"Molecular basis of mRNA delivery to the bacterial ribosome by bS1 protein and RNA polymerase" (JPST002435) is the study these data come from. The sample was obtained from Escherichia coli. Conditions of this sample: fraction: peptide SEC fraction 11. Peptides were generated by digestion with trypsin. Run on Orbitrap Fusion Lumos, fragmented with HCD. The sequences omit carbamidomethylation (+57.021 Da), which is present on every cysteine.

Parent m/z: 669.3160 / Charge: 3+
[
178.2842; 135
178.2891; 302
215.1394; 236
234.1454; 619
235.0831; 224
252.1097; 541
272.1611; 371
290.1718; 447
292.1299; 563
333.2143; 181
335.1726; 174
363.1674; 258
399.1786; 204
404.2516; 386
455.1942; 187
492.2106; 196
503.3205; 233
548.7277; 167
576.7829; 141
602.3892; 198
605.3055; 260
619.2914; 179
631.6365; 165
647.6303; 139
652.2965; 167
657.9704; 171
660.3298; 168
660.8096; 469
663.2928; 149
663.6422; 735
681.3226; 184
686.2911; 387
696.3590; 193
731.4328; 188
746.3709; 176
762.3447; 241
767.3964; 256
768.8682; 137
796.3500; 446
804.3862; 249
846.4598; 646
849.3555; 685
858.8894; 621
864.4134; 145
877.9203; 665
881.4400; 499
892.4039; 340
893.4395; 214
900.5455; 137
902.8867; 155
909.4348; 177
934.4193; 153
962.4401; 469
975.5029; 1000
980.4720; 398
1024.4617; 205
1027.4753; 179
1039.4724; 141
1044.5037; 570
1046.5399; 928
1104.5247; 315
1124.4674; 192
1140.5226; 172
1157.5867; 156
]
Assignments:
ion	m/z
y2 +E[+14.0157]K	290.1718
y5 +YKD	696.3590
y6 +A	767.3964
y7 +N	881.4400
y8 +Y	1044.5037
y9 +I	1157.5867
y12 2+ +SEY	768.8682
y13 2+ +A	804.3862
y14 2+ +F	877.9203
b2 +NH	252.1097
b3 +F	399.1786
b6 +ASE	686.2911
b7 +Y	849.3555
b8 +I	962.4401
b14 2+	858.8894
y2-H2O	272.1611
y7-NH3	864.4134
y8-NH3	1027.4753
b2-NH3	235.0831
precursor-NH3 3+	663.6422
Assignment: NHFASEYIYNAYKDE[+14.0157]K - 0.85
Calculated mass: 2004.9218 Da
Bond coverage: 10 of 15
From protein: Bifunctional aldehyde-alcohol dehydrogenase AdhE (adhE, P0A9Q8)
Position in protein: 69-84
Residues whose order the peaks leave open: N1-H2, S5-E6, Y12-D14, E15-K16